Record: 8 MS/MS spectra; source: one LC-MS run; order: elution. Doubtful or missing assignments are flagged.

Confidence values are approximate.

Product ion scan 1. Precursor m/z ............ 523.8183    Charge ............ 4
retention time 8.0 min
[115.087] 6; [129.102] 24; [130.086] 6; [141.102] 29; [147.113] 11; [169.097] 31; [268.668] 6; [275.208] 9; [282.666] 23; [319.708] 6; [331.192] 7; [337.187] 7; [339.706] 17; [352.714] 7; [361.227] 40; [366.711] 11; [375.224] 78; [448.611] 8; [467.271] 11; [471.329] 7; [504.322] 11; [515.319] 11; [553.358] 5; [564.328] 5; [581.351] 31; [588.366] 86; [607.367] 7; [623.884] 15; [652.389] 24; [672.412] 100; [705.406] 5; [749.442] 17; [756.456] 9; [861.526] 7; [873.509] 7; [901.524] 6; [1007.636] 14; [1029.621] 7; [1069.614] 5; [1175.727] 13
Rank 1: KRAPQPAPAPAPSRPVPVKK (0.90)
Modified residues: none | Bond coverage: 9 of 19 | Source protein: Translation initiation factor IF-2 (infB, B2UQQ3) | Location: 25-44 | Order not fixed by the main ion series: K1-Q5, P10-A11, P12-V16, P17-V18
Peak annotations:
147.113 → y1
275.208 → y2
471.329 → y4
1007.636 → y9
504.322 → y9(2+)
1175.727 → y11
588.366 → y11(2+)
623.884 → y12(2+)
672.412 → y13(2+)
448.611 → y13(3+)
756.456 → y15(2+)
581.351 → b5
339.706 → b6(2+)
749.442 → b7
375.224 → b7(2+)
129.102 → y1-18
130.086 → y1-17
564.328 → b5-17
282.666 → b5-17(2+)
331.192 → b6-17(2+)
366.711 → b7-17(2+)
553.358 → a5
141.102 → int(AP-28)
169.097 → int(AP)
337.187 → int(PAPA)

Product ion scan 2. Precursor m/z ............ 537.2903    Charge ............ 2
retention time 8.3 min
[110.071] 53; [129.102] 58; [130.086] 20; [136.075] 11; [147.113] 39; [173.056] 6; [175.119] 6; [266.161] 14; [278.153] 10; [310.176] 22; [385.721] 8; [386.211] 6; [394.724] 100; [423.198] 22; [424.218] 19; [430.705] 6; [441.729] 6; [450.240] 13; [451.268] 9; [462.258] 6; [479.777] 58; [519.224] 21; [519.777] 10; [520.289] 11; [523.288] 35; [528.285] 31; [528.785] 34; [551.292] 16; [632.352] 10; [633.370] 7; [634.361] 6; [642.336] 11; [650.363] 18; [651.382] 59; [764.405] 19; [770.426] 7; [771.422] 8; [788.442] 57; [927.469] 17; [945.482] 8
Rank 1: DGIHKVNYK (0.99)
Modified residues: none | Bond coverage: 8 of 8 | Source protein: Glycosyl hydrolase (Amuc_1120, B2UR61) | Location: 152-160 | Order not fixed by the main ion series: none
Peak annotations:
147.113 → y1
310.176 → y2
424.218 → y3
523.288 → y4
651.382 → y5
788.442 → y6
394.724 → y6(2+)
451.268 → y7(2+)
479.777 → y8(2+)
173.056 → b2
423.198 → b4
551.292 → b5
650.363 → b6
764.405 → b7
927.469 → b8
129.102 → y1-18
130.086 → y1-17
634.361 → y5-17
771.422 → y6-17
386.211 → y6-17(2+)
632.352 → b6-18
528.285 → parent-18(2+)
266.161 → int(HK)
110.071 → immonium H
136.075 → immonium Y
528.785 → parent-18(2+)+i

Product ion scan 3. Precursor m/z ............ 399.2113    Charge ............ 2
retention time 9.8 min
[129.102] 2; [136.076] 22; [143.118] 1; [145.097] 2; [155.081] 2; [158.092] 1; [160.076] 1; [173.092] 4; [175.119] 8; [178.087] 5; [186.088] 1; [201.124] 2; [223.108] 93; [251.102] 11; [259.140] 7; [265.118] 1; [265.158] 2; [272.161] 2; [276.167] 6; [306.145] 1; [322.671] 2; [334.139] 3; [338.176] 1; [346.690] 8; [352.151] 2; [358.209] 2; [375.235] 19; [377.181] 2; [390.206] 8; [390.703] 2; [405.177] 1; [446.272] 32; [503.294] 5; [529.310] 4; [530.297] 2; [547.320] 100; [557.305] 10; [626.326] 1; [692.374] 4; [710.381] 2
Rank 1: SYTAVTR (0.99)
Modified residues: none | Bond coverage: 6 of 6 | Source protein: Uncharacterized protein (Amuc_1599, B2ULN2) | Location: 316-322 | Order not fixed by the main ion series: none
Peak annotations:
175.119 → y1
276.167 → y2
375.235 → y3
446.272 → y4
547.320 → y5
710.381 → y6
251.102 → b2
352.151 → b3
158.092 → y1-17
259.140 → y2-17
358.209 → y3-17
529.310 → y5-18
530.297 → y5-17
265.158 → y5-18(2+)
692.374 → y6-18
346.690 → y6-18(2+)
334.139 → b3-18
405.177 → b4-18
223.108 → a2
390.206 → parent-18(2+)
145.097 → int(TA-28)
155.081 → int(TA-18)
173.092 → int(TA)
201.124 → int(VT)
265.118 → int(YT)
272.161 → int(TAV)
136.076 → immonium Y

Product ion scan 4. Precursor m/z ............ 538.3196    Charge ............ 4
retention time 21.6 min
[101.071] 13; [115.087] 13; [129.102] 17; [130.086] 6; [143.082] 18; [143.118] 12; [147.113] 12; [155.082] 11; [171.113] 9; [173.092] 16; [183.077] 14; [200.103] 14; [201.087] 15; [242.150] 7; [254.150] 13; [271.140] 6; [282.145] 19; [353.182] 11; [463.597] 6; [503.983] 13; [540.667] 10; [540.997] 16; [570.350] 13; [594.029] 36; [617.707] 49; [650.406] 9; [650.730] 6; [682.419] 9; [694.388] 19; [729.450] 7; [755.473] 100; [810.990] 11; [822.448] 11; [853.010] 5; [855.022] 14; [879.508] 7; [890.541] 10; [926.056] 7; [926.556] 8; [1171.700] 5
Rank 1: EAVAAAQPLKGKEKLEQLVK (0.90)
Modified residues: none | Bond coverage: 9 of 19 | Source protein: Thioredoxin domain (Amuc_1841, B2UN47) | Location: 155-174 | Order not fixed by the main ion series: E1-A2, A6-Q7, P8-L9, G11-K14, L15-V19
Peak annotations:
147.113 → y1
729.450 → y6
1171.700 → y10
650.406 → y11(2+)
755.473 → y13(2+)
503.983 → y13(3+)
855.022 → y15(2+)
570.350 → y15(3+)
890.541 → y16(2+)
594.029 → y16(3+)
926.056 → y17(2+)
617.707 → y17(3+)
650.730 → y18(3+)
201.087 → b2
129.102 → y1-18
130.086 → y1-17
810.990 → y14-17(2+)
183.077 → b2-18
282.145 → b3-18
353.182 → b4-18
173.092 → a2
115.087 → int(AA-28)
143.082 → int(AA)
143.118 → int(AV-28)
171.113 → int(AV)
200.103 → int(AQ)
242.150 → int(QL)
271.140 → int(AAQ)
101.071 → immonium Q
926.556 → y17(2+)+i

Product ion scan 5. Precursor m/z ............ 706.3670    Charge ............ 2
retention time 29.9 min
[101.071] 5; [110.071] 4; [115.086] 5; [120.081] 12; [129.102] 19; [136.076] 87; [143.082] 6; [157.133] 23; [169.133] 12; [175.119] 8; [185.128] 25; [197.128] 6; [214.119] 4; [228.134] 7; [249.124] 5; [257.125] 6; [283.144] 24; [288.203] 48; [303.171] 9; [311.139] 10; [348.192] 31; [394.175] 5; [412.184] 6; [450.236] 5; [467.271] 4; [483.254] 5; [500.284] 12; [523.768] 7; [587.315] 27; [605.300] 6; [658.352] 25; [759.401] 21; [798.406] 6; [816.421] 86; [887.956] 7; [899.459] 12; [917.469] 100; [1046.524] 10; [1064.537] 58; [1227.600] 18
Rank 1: ALYFTGTASPDLR (0.99)
Modified residues: none | Bond coverage: 10 of 12 | Source protein: Uncharacterized protein (Amuc_1988, B2UNT3) | Location: 67-79 | Order not fixed by the main ion series: A1-L2, P10-D11
Peak annotations:
175.119 → y1
288.203 → y2
500.284 → y4
587.315 → y5
658.352 → y6
759.401 → y7
816.421 → y8
917.469 → y9
1064.537 → y10
1227.600 → y11
185.128 → b2
348.192 → b3
483.254 → y4-17
798.406 → y8-18
899.459 → y9-18
450.236 → y9-18(2+)
1046.524 → y10-18
523.768 → y10-18(2+)
605.300 → y11-18(2+)
157.133 → a2
249.124 → int(FT)
283.144 → int(YF-28)
311.139 → int(YF)
394.175 → int(YFT-18)
412.184 → int(YFT)
120.081 → immonium F
136.076 → immonium Y

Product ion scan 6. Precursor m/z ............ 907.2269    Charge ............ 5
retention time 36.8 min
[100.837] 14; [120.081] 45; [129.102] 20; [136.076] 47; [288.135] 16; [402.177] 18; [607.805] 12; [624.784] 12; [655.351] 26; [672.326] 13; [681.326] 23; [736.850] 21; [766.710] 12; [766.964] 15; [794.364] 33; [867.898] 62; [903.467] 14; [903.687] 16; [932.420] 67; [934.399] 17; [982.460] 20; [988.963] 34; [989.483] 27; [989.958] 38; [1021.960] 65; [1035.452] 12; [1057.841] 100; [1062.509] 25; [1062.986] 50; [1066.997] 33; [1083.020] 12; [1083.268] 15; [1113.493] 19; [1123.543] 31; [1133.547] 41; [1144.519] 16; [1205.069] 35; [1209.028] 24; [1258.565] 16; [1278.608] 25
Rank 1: GFASRDGQDTVNLPGNRMTDIYFIEFDEEGRMSQPNAPTR (0.90)
Modified residues: none | Bond coverage: 16 of 39 | Source protein: Prepilin-type N-terminal cleavage/methylation domain-containing protein (Amuc_1523, B2ULF7) | Location: 159-198 | Order not fixed by the main ion series: G1-D9, P14-D20, G30-Q34, P35-R40
Peak annotations:
655.351 → y6
607.805 → y11(2+)
672.326 → y12(2+)
736.850 → y13(2+)
794.364 → y14(2+)
867.898 → y15(2+)
932.420 → y16(2+)
988.963 → y17(2+)
1062.509 → y18(2+)
1057.841 → y27(3+)
1133.547 → y29(3+)
934.399 → b9
1035.452 → b10
624.784 → b12(2+)
681.326 → b13(2+)
1066.997 → b20(2+)
1123.543 → b21(2+)
1205.069 → b22(2+)
1278.608 → b23(2+)
982.460 → b26(3+)
120.081 → immonium F
136.076 → immonium Y

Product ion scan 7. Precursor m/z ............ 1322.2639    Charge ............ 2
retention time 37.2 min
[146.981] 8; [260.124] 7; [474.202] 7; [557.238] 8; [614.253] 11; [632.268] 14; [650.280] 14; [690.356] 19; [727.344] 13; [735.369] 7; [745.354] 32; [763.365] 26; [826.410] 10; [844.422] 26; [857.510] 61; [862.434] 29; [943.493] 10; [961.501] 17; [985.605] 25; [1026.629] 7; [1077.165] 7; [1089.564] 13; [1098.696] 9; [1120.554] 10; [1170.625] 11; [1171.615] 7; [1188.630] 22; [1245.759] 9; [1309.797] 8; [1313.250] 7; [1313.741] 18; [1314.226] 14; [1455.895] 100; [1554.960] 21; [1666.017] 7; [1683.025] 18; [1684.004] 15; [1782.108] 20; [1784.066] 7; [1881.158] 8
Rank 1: SATMTTGLVVQVPLFIKPGEKISVK (0.90)
Modified residues: none | Bond coverage: 11 of 24 | Source protein: Elongation factor P (efp, B2UQH2) | Location: 153-177 | Order not fixed by the main ion series: S1-T3, M4-G7, P13-L14, P18-K25
Peak annotations:
857.510 → y8
985.605 → y9
1098.696 → y10
1245.759 → y11
1455.895 → y13
1554.960 → y14
1683.025 → y15
1881.158 → y17
260.124 → b3
650.280 → b7
763.365 → b8
862.434 → b9
961.501 → b10
1089.564 → b11
1188.630 → b12
474.202 → b5-18
632.268 → b7-18
745.354 → b8-18
844.422 → b9-18
943.493 → b10-18
1170.625 → b12-18
1171.615 → b12-17
735.369 → a8
1313.250 → parent-18(2+)
1313.741 → parent-17(2+)

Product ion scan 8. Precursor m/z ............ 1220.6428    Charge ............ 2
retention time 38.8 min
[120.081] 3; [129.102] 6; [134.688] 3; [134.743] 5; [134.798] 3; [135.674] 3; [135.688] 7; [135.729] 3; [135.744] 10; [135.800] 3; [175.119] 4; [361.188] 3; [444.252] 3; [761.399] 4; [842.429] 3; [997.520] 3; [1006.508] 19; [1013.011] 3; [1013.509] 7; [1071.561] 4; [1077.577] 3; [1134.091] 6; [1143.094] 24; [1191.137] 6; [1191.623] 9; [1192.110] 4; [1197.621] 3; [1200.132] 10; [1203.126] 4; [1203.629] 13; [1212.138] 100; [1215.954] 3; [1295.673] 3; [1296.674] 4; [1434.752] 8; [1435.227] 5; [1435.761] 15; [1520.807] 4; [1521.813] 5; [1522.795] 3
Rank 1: MRRPPIPGLVMADGWLQPYSR (0.60)
Peak annotations:
175.119 → y1
1006.508 → y8
444.252 → b3
1434.752 → b13
1212.138 → parent-17(2+)

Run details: Organism of origin: Akkermansia muciniphila ATCC BAA-835. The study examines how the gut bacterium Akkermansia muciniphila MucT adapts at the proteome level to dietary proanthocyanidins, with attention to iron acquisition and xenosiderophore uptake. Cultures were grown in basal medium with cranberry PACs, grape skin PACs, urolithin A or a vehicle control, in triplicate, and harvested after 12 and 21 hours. Conditions of this sample: strain: MucT (ATCC BAA-835); material: cells; medium: basal medium; treatment: vehicle control; time: 12 h. Cleaved with trypsin. MS2 spectra: HCD, acquired on Orbitrap Exploris 480.